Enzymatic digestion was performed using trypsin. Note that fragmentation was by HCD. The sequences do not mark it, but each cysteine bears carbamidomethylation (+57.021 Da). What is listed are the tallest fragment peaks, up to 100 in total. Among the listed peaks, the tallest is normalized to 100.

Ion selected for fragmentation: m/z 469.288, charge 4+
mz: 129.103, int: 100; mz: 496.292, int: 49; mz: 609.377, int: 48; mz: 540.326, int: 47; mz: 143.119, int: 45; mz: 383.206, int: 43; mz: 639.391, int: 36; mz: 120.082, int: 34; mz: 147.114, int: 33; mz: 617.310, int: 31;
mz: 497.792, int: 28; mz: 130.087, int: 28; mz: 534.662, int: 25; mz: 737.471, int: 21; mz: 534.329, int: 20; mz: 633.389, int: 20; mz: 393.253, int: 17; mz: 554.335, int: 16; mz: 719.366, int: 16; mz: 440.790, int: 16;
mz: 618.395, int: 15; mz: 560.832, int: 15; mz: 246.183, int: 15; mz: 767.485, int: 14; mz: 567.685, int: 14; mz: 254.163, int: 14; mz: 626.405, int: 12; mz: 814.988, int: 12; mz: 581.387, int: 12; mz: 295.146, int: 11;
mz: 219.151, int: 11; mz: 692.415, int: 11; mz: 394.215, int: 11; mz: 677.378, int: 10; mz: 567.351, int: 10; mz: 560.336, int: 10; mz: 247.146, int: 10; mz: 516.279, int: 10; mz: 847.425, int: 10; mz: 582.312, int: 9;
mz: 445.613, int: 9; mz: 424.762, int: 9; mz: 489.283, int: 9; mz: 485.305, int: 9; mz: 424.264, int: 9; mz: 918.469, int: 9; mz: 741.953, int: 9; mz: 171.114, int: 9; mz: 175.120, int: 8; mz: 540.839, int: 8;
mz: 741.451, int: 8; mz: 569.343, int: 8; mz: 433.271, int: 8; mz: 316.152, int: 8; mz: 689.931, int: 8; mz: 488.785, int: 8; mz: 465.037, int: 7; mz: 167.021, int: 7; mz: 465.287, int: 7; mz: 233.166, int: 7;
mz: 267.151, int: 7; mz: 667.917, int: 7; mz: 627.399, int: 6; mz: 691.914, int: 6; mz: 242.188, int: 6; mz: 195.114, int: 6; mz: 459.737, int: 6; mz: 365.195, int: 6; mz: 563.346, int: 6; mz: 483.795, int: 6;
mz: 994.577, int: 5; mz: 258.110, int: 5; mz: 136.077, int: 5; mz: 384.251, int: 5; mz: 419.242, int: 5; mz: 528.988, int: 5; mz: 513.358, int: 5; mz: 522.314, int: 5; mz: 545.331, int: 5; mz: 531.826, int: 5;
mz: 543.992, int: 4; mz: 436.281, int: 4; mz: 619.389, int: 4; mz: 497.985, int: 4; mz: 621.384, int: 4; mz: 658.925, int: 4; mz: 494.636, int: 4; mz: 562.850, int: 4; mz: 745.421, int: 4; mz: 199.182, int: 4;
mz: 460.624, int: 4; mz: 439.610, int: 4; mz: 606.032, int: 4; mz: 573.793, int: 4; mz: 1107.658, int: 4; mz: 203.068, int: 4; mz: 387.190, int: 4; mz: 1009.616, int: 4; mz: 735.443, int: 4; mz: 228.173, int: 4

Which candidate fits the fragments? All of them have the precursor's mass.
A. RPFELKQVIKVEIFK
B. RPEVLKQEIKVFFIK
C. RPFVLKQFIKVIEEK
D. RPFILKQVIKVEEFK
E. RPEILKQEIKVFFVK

E fits best.

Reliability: confident
Identified fragments:
imm. F	120.082
y1-H2O	129.103
y1-NH3	130.087
y1	147.114
internal VF-CO	219.151
y2-H2O	228.173
internal LK	242.188
y2	246.183
internal VF	247.146
b2	254.163
internal QE	258.110
internal FF-CO	267.151
internal FF	295.146
b3-H2O	365.195
b3	383.206
y6++	384.251
y3	393.253
internal VFF	394.215
b7-H2O++	424.264
b7-H2O++ M+1	424.762
b7++	433.271
y7++	440.790
b11+++	445.613
precursor-NH3++++	465.037
precursor-NH3++++ M+1	465.287
b8-H2O++	488.785
b8-NH3++	489.283
b12+++	494.636
b4	496.292
b8++	497.792
y12+++	497.985
y4-H2O	522.314
y4	540.326
b9-H2O++	545.331
b9++	554.335
y9-H2O++	560.336
y9-NH3++	560.832
y9++	569.343
b5	609.377
y10++	633.389
y5	639.391
b11++	667.917
y11++	689.931
b6	737.471
b12++	741.451
b12++ M+1	741.953
y6	767.485
b13++	814.988
b8	994.577
y8	1009.616
b9	1107.658